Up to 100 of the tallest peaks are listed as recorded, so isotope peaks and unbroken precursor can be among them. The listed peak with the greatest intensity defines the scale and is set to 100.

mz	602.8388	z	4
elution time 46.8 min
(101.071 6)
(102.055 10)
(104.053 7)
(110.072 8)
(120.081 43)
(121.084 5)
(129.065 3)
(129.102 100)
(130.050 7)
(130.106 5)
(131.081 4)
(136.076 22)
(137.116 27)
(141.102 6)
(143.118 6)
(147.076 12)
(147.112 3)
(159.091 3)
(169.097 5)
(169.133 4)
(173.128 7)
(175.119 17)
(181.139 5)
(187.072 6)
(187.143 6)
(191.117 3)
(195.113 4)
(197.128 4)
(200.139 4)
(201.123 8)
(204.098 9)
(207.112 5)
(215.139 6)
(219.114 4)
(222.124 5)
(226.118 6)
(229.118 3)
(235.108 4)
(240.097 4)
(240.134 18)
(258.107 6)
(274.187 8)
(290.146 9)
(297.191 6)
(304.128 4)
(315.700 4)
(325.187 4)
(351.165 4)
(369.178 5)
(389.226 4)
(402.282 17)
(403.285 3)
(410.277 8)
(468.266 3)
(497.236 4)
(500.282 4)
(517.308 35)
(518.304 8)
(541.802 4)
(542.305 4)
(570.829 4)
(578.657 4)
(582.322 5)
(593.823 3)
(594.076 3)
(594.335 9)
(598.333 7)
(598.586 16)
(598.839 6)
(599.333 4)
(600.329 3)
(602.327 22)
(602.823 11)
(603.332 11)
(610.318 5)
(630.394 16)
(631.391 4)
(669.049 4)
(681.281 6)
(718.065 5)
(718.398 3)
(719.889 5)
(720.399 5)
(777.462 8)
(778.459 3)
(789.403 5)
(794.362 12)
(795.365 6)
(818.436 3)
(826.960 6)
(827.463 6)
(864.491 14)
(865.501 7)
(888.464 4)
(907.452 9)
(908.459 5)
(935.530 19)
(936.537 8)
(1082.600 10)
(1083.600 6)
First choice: EKEQIKTLNNKFASFIDKVR
Assignment confidence: confident, 99%
Modifications: none
Chemical formula: C108H178N30O32
Calculated mass: 2407.3223 Da
Cleavages seen: 12 of 19
Residues whose order the peaks leave open: E1-I5, T7-L8, N9-K11
Peaks accounted for: Q immonium at 101.071; a1 at 102.055; F immonium at 120.081; F immonium M+1 at 121.084; y1 at 175.119; b2-H2O at 240.134; y2 at 274.187; y5^2 at 315.700; b3-H2O at 369.178; y3 at 402.282; y3 M+1 at 403.285; y8^2 at 468.266; b4-H2O at 497.236; y4-NH3 at 500.282; y4 at 517.308; y9^2 at 541.802; y9^2 M+1 at 542.305; y15^3 at 594.335; p-H2O^4 at 598.333; p-NH3^4 at 598.586; p-NH3^4 M+1 at 598.839; b5-H2O at 610.318; y5 at 630.394; y12^2 at 719.889; y6 at 777.462; y6 M+1 at 778.459; y14-NH3^2 at 818.436; y14^2 at 826.960; y14^2 M+1 at 827.463; y7 at 864.491; y7 M+1 at 865.501; y8 at 935.530; y8 M+1 at 936.537; y9 at 1082.600; y9 M+1 at 1083.600

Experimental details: Organism: Homo sapiens. The study combines limited proteolysis with SILAC to find proteins whose conformation differs between the non-tumorigenic breast epithelial cell line MCF-10A and the breast cancer cell line MCF-7. Lysates from the two labelled cell lines were mixed and digested either with proteinase K then trypsin, or with trypsin alone. MCF-7 versus MCF-7 mixes served as a null control. Recorded for this sample: strain: MCF-7; material: cell lysate; method: SILAC, Q Exactive; silac pair: MCF-7 vs MCF-7 control. Fragmentation type: HCD.